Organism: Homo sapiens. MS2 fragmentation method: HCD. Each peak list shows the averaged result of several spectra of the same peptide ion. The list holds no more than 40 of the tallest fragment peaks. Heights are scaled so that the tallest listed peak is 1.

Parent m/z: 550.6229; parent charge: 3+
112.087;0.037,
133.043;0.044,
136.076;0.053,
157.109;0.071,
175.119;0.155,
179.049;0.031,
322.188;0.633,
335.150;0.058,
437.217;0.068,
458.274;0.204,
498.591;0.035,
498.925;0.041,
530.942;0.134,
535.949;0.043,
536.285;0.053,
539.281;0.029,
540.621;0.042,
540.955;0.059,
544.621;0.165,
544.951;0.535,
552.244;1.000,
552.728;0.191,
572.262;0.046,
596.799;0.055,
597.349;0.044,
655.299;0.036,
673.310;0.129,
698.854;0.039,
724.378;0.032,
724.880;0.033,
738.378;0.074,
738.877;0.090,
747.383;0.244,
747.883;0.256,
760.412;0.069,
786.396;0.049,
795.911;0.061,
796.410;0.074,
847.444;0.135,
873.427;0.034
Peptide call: RPC[Carbamidomethyl]SATISYRPVSR (confident)
Modifications: carbamidomethylation on C3 | Chemical formula: C69H116N24O21S | Explained intensity: 52% | Bonds covered: 8 of 13 | Residues the ladder does not order: C3-A5, Y9-R10, P11-S13
Fragment assignments:
imm(R-NH3) 112.087
imm(C(cam)) 133.043
imm(Y) 136.076
y1-H2O 157.109
y1 175.119
b8++ 437.217
y4 458.274
y13+++ 498.591
y13+++ 13C 498.925
parent-H2O+++ 544.621
parent-NH3+++ 544.951
b5 572.262
b10++ 596.799
y5-NH3 597.349
b6-H2O 655.299
b6 673.310
y12++ 698.854
b13++ 738.378
b13++ 13C 738.877
y13++ 747.383
y13++ 13C 747.883
y6-NH3 760.412
b7 786.396
y7-NH3 847.444
b8 873.427